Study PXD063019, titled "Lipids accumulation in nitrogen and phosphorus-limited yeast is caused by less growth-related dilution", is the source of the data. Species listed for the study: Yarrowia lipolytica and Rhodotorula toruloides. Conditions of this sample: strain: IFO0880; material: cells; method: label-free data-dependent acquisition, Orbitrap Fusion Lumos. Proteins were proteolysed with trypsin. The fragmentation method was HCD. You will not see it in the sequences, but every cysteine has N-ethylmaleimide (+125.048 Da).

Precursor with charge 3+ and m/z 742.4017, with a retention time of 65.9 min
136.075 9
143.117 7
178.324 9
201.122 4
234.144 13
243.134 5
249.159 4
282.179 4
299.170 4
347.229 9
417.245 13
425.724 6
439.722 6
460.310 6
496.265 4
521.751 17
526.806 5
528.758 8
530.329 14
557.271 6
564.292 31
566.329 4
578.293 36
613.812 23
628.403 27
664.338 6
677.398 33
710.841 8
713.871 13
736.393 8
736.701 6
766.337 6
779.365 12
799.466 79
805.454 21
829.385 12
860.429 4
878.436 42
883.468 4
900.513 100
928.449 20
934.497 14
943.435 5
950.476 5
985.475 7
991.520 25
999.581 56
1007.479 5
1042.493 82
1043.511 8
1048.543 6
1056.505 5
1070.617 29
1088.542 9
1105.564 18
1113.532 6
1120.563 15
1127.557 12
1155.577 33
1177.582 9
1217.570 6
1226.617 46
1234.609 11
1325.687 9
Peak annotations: 136.075: Imm-Y; 201.122: int VT; 234.144: y2; 249.159: a2; 282.179: int PAL; 299.170: int GGLA; 347.229: y3; 460.310: y4; 521.751: b11++; 526.806: y11-H2O++; 578.293: b12++; 613.812: b13++; 628.403: y6; 713.871: b15++; 736.393: parent-H2O+++; 799.466: y8; 829.385: b8; 900.513: y9; 928.449: b9; 985.475: b10; 999.581: y10; 1042.493: b11; 1070.617: y11; 1155.577: b12; 1226.617: b13; 1325.687: b14
Peptide call: YIGGHSDVVGGLAVTGNPALLSK, almost certain
Modifications: none | Theoretical neutral mass: 2224.1852 Da | Intensity explained: 61% | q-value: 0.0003